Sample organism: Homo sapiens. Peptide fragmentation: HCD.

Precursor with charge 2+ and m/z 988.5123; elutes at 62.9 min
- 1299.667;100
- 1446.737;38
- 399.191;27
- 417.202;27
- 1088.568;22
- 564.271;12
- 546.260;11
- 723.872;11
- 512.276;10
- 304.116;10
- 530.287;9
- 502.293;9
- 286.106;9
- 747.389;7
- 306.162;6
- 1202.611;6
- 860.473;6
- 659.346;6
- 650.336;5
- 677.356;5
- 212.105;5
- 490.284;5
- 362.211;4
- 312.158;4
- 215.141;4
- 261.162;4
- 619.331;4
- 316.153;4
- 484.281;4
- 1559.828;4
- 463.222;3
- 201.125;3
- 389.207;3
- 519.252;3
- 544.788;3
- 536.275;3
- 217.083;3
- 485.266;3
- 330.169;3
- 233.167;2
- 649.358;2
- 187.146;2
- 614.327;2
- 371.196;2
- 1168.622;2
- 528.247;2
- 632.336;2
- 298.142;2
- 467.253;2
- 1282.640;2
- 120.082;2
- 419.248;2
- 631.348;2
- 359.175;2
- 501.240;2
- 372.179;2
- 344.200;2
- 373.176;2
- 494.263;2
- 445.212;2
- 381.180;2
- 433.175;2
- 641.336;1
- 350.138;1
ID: ISDTIFPNPMLQEAIRM
Confidence: firm
Other candidates: none close
Monoisotopic mass: 1974.9907 Da; Precursor mass error: +9.8 ppm; Explained intensity: 86%; Bonds covered: 13 of 16; Source protein: Baculoviral IAP repeat-containing protein 8 (BIRC8, Q96P09); Observed mass: 1975.010 Da; Order not shown by the fragments: I1-S2, P9-M10, R16-M17
Peak labels: 306.162 y2, 419.248 y3, 490.284 y4, 619.331 y5, 747.389 y6, 860.473 y7, 1088.568 y9, 544.788 y9^2+, 1202.611 y10, 1299.667 y11, 650.336 y11^2+, 1446.737 y12, 723.872 y12^2+, 1559.828 y13, 201.125 b2, 316.153 b3, 417.202 b4, 530.287 b5, 677.356 b6, 536.275 y9-NH3^2+, 1282.640 y11-NH3, 641.336 y11-H2O^2+, 298.142 b3-H2O, 399.191 b4-H2O, 512.276 b5-H2O, 659.346 b6-H2O, 389.207 a4, 502.293 a5, 649.358 a6, 187.146 internal TI-CO, 212.105 internal PN, 215.141 internal TI, 217.083 internal DT, 233.167 internal IF-CO, 261.162 internal IF, 286.106 internal SDT-H2O, 304.116 internal SDT, 312.158 internal DTI-H2O, 330.169 internal DTI, 344.200 internal TIF-H2O, 359.175 internal FPN, 362.211 internal TIF, 371.196 internal LQE, 120.082 imm F